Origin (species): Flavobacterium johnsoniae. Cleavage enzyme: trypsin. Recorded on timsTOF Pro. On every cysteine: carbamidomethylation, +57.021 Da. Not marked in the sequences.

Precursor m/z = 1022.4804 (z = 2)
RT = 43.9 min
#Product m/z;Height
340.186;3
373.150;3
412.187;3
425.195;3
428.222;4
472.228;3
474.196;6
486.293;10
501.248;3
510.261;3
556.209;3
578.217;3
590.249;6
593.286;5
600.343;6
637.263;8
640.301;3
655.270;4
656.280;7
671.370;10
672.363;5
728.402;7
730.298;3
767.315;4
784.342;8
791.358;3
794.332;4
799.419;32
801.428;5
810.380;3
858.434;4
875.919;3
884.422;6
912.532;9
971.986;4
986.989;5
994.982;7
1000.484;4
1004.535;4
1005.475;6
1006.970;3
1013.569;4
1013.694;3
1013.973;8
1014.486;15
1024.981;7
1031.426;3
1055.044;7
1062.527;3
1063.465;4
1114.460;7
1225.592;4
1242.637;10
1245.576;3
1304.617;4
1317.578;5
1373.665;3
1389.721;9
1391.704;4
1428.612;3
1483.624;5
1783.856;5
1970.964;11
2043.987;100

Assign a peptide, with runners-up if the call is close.
1. EFNTYFDNTLAGANPIEK, 0.99

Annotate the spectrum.
internal PIE	340.19
b3-H2O	373.15
internal TYF	412.19
b4-H2O	474.20
y4	486.29
y5	600.34
b5-H2O	637.26
b5	655.27
y6	671.37
y7	728.40
b6-H2O	784.34
y8	799.42
y16-NH3²⁺	875.92
y16²⁺	884.42
y9	912.53
y10	1013.57
p-NH3²⁺	1013.97
b8	1031.43
b9-H2O	1114.46
y12-NH3	1225.59
y12	1242.64
y13	1389.72
p	2043.99

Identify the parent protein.
Uncharacterized protein (SAMN05444388_101455, A0A1M5GKD0), residues 616 to 633.

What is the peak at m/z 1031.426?
m/z 1031.426: b8, the first 8 residues (EFNTYFDN), charge 1+.

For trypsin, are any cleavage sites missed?
It has none.